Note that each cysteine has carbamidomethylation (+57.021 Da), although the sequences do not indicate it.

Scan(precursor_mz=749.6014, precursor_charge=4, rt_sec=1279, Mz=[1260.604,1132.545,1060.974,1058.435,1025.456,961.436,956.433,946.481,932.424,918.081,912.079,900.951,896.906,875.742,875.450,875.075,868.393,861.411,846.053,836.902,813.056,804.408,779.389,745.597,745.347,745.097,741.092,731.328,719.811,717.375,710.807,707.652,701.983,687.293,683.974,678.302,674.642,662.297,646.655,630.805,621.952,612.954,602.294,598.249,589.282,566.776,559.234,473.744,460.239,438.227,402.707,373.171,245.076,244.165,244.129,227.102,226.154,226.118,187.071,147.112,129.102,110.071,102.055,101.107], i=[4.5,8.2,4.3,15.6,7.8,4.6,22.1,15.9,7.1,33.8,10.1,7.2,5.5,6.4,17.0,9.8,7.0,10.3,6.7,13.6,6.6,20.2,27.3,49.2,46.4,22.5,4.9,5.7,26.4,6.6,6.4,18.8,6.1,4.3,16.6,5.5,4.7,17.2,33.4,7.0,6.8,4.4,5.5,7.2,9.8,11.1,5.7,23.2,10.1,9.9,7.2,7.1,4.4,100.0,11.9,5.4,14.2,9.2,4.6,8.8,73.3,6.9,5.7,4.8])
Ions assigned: 244.17 y2, 129.10 y1-H2O, 745.60 p-NH3^4+ isotope, 745.35 p-NH3^4+, 918.08 b29^3+, 646.66 y19^3+, 779.39 y16^2+, 719.81 b15^2+, 473.74 y9^2+, 745.10 p-H2O^4+, 956.43 y30^3+, 804.41 y7, 707.65 b23^3+, 662.30 b14^2+, 875.45 y8, 683.97 b22^3+, 946.48 y9, 1058.44 b12, 226.15 y2-H2O, 836.90 y17^2+, 244.13 b2, 566.78 y11^2+, 460.24 y4, 438.23 y8^2+, 589.28 y5, 226.12 b2-H2O, 147.11 y1, 1132.55 y11, 1025.46 b22^2+, 598.25 b13^2+, 900.95 y18^2+, 402.71 y7^2+, 932.42 b20^2+, 373.17 b3, 630.81 y13^2+, 868.39 b18^2+, 110.07 Imm-H, 621.95 b20^3+, 846.05 b27^3+, 813.06 y26^3+, 717.38 y6, 710.81 b15-H2O^2+, 559.23 b5, 731.33 b24^3+, 102.06 Imm-E, 896.91 b19^2+, 602.29 y12^2+, 227.10 b2-NH3, 101.11 a1, 187.07 int. EG, 1260.60 y13, 245.08 int. DE, 687.29 b7, 1060.97 b23^2+
Assignment: KDEGEGAAGAGDHKDPSLGAGEAASKESEPK
Estimated confidence: near certain, 99%
Elemental formula: C122H195N37O51; Calculated mass: 2994.3803 Da; Share of listed intensity explained: 93%; Bond coverage: 20 of 30; Protein match: A-kinase anchor protein 12 (AKAP12, Q02952); Observed mass: 2994.376 Da

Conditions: The origin of the sample is Homo sapiens. Conditions of this sample: method: strong cation exchange fractionation; extract: strong cation exchange peptide fraction; fraction: SCX fraction 4. Protease: trypsin. Fragmentation = HCD.